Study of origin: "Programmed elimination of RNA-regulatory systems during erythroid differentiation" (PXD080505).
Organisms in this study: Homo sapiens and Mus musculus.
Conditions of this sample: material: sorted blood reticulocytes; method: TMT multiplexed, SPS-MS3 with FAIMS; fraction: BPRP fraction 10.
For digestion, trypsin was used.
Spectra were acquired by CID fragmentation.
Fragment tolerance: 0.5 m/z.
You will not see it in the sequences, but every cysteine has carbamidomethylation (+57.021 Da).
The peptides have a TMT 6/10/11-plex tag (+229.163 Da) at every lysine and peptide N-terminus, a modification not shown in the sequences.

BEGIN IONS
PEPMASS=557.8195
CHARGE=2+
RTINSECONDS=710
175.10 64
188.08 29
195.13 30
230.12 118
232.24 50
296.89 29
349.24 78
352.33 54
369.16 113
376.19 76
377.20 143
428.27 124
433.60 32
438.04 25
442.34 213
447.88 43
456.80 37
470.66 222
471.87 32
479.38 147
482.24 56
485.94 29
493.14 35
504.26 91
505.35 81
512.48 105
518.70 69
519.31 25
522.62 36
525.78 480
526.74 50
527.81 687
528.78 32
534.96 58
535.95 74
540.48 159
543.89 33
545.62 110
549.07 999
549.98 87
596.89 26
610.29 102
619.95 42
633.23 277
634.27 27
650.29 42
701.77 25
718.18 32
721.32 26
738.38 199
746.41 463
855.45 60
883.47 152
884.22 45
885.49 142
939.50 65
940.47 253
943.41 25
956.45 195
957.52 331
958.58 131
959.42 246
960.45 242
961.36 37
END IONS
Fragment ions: 175.10 y1 +R, 232.24 y2 +G, 369.16 y3 +H, 482.24 y4 +L, 610.29 y5 +Q, 738.38 y6 +Q, 377.20 b1 +F, 633.23 b3 +QQ, 746.41 b4 +L, 883.47 b5 +H, 442.34 b5++, 940.47 b6 +G, 721.32 y6-NH3, 349.24 a1, 855.45 a5, 549.07 parent-H2O++, 634.27 b3 isotope
Top hit: FQQLHGR - high
Modifications: only the fixed ones
Elemental formula: C47[13C]4H80N15[15N]O12
Matched intensity: 40%
Neutral mass: 1113.624 Da